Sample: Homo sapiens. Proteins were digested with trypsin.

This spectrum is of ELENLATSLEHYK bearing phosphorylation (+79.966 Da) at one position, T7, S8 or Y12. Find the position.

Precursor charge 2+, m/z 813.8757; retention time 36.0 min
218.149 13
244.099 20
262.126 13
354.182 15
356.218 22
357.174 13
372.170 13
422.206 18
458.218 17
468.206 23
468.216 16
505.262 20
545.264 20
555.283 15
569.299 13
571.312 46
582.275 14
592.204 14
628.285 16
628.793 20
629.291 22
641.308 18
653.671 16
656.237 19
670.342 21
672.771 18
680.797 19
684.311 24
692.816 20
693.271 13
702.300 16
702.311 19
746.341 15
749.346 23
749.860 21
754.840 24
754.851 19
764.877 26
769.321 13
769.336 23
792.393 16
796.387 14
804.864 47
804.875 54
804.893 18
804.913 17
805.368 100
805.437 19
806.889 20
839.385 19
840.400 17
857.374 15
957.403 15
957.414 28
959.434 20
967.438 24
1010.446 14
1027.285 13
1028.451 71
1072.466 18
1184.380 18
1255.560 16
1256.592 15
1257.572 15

Supporting ion data: y4 at 656.237 and y5 at 769.321. Fit: Y12, not S8. The evidence from y4 at 656.237 and y5 at 769.321 fits Y12 and not T7. ELENLATSLEHY[Phospho]K, modified at Y12.

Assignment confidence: confident
Marked peaks: internal LEN at 357.174 | b3 at 372.170 | b4-18 at 468.206 | b5-17 at 582.275 | y10^2 at 628.285 | y10^2 13C at 628.793 | y10^2 13C2 at 629.291 | y4 at 656.237 | b6 at 670.342 | y11^2 at 692.816 | y12^2 at 749.346 | p-98^2 at 764.877 | y5 at 769.321 | p-18^2 at 804.864 | b8-18 at 840.400 | y7 at 957.403 | y8 at 1028.451 | y10 at 1255.560